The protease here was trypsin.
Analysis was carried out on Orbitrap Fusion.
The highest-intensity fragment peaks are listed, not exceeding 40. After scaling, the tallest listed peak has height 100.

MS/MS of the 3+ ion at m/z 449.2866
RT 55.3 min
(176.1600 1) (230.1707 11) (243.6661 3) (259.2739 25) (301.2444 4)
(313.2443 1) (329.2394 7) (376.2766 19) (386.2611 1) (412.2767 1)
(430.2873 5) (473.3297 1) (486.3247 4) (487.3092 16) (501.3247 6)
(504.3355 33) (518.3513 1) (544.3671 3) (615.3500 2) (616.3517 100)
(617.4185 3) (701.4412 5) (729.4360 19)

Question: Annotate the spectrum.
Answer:
m/z 230.1707: whole tag
m/z 301.2444: a1
m/z 329.2394: b1
m/z 376.2766: y1
m/z 412.2767: b2-H2O
m/z 430.2873: b2
m/z 473.3297: a3
m/z 486.3247: y2-H2O
m/z 487.3092: y2-NH3
m/z 501.3247: b3
m/z 504.3355: y2
m/z 616.3517: b4
m/z 617.4185: y3
m/z 701.4412: a5
m/z 729.4360: b5

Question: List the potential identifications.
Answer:
* [+229.1629]-VTADLIQK[+229.1629]: almost certain

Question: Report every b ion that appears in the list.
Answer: b1, b2, b3, b4 and b5.

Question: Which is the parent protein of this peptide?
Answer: 2-oxoglutarate dehydrogenase E1 component (odhA, P23129), residues 67 to 74.

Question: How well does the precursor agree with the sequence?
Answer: The error is -0.2 ppm relative to the theoretical m/z of 449.2867.